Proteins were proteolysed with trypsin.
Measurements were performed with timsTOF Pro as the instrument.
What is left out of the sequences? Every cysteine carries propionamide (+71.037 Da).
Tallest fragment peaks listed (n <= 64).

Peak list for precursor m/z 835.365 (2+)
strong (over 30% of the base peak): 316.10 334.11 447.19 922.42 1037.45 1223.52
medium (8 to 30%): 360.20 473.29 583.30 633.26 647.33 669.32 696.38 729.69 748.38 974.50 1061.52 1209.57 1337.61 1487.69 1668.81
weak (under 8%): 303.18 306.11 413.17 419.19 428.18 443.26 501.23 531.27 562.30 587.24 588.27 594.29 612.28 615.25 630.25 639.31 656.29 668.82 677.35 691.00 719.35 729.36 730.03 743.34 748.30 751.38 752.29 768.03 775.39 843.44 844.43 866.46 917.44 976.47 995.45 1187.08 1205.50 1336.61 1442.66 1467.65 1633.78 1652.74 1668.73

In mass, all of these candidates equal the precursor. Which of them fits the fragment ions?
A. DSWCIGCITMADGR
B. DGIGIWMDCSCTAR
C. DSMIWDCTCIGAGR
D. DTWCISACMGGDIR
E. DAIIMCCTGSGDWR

Answer: C

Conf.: almost certain
Fragment assignments: y3 at 303.18, a3 at 306.11, b3-H2O at 316.10, b3 at 334.11, y4 at 360.20, a4 at 419.19, b4 at 447.19, y5 at 473.29, y10^2 at 612.28, b5-H2O at 615.25, b5 at 633.26, y6 at 647.33, y11^2 at 668.82, b6 at 748.30, y7 at 748.38, y8 at 922.42, y9 at 1037.45, y10-H2O at 1205.50, y10 at 1223.52, y11 at 1336.61, y12 at 1467.65
Likely interfering peptide: MADPQSIQESQNLSMFLANHNK, 3+, precursor 835.07. Ions: y5 at 583.30, b6 at 630.25, y6 at 696.38, b7 at 743.34, y7 at 843.44, y9 at 1061.52, b13 at 1442.66